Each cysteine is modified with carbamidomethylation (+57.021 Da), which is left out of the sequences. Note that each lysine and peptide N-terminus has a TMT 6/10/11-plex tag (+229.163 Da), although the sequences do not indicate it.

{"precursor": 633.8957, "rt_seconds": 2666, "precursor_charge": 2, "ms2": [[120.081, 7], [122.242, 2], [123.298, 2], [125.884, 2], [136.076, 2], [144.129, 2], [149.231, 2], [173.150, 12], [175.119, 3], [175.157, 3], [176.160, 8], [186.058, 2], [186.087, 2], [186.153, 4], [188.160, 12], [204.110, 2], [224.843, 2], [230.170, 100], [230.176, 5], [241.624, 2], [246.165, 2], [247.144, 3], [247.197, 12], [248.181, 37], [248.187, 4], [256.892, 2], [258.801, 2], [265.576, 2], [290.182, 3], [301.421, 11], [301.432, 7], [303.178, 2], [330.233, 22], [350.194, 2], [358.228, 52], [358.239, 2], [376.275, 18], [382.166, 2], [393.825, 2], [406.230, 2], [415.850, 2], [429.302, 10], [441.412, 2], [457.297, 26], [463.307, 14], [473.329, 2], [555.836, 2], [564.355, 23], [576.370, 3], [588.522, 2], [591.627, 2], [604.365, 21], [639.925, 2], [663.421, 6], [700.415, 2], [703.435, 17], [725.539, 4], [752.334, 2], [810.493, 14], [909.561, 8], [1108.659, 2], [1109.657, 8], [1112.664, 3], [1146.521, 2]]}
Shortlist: {"QVFVTSK": "99%"}
Calculated mass: 1265.7749 Da; Error: +1.5 ppm; Explained intensity: 63%; Cleavages seen: 6 of 6; Precursor neutral mass: 1265.777 Da; Residues the ladder does not order: none
Annotated peaks:
230.170  cleaved tag
358.228  b1
457.297  b2
564.355  y3
330.233  a1
604.365  b3
376.275  y1
703.435  b4
810.493  y5
463.307  y2
429.302  a2
909.561  y6
120.081  imm. F
663.421  y4
247.144  int(VF)
576.370  a3

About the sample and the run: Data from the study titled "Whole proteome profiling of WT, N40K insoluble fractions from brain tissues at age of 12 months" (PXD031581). This one is from Mus musculus. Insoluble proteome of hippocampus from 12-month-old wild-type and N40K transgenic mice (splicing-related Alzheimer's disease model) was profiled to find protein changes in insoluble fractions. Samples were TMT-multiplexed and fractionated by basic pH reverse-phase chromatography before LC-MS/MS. Sample details: run type: fraction series; material: hippocampus; time: 12 months of age; extract: RIPA-insoluble fraction (8 M urea, 2% SDS); tmt mix: wild type and N40K transgenic; fraction: 25. The peptides result from digestion with trypsin. MS instrument: Q Exactive HF | fragmentation: HCD.